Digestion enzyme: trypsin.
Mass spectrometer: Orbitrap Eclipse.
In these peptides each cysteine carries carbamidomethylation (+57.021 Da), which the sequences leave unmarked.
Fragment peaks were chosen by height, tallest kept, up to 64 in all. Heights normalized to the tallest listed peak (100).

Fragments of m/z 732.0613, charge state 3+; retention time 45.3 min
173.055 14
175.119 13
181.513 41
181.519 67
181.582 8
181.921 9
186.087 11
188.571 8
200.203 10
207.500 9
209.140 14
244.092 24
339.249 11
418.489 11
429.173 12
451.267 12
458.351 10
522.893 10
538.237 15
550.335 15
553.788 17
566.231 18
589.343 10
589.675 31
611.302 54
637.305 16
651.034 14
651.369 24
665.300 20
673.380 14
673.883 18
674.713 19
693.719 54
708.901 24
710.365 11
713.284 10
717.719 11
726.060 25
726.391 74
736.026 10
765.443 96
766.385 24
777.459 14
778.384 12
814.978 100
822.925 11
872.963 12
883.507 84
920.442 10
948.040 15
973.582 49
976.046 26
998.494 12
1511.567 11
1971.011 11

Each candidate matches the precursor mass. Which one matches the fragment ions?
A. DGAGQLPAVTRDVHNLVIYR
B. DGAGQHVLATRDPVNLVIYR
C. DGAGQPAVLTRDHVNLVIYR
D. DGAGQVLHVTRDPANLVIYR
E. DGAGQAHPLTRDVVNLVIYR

B

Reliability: 99%
Marked peaks:
173.055: b2
175.119: y1
186.087: internal GQ
244.092: b3
429.173: b5
451.267: y3
538.237: a6
550.335: y4
553.788: b11(2+)
566.231: b6
611.302: b12(2+)
637.305: a7
651.034: y17(3+)
651.369: y17(3+) 13C
665.300: b7
673.380: y11(2+)
673.883: y11(2+) 13C
674.713: y18(3+)
693.719: y19(3+)
708.901: y12(2+)
726.060: prec-H2O(3+)
726.391: prec-NH3(3+)
765.443: y13(2+)
766.385: b15(2+)
777.459: y6
778.384: b8
814.978: y14(2+)
822.925: b16(2+)
883.507: y15(2+)
973.582: y8
976.046: y17(2+)